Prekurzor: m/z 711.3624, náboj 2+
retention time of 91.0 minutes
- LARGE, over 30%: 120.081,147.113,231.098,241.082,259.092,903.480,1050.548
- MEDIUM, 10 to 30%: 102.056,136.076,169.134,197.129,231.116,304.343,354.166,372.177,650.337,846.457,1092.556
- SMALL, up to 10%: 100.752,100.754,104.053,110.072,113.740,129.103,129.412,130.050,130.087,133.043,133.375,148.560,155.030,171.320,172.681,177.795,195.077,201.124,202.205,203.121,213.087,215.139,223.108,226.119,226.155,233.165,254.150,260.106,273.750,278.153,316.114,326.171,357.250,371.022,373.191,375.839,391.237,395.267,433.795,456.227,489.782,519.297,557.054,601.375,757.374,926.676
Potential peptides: {"EEIFGPVMQIMK": "99%"}
Theoretical neutral mass: 1420.7094 Da
Precursor error: +0.6 ppm
Explained intensity: 72%
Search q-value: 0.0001
Neutral mass: 1420.710 Da
Residues whose order the peaks leave open: P6-V7
What each peak is: 147.113 (y1) | 278.153 (y2) | 391.237 (y3) | 519.297 (y4) | 650.337 (y5) | 846.457 (y7) | 903.480 (y8) | 1050.548 (y9) | 259.092 (b2) | 372.177 (b3) | 129.103 (y1-H2O) | 130.087 (y1-NH3) | 241.082 (b2-H2O) | 354.166 (b3-H2O) | 102.056 (a1) | 231.098 (a2) | 169.134 (PV-CO internal) | 197.129 (PV internal) | 203.121 (VM-CO internal) | 231.116 (VM internal) | 254.150 (GPV internal) | 260.106 (MQ internal) | 373.191 (MQI internal) | 456.227 (PVMQ internal) | 104.053 (imm M) | 120.081 (imm F)

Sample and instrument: Digestion protease: trypsin. Mass spectrometer used: Q Exactive.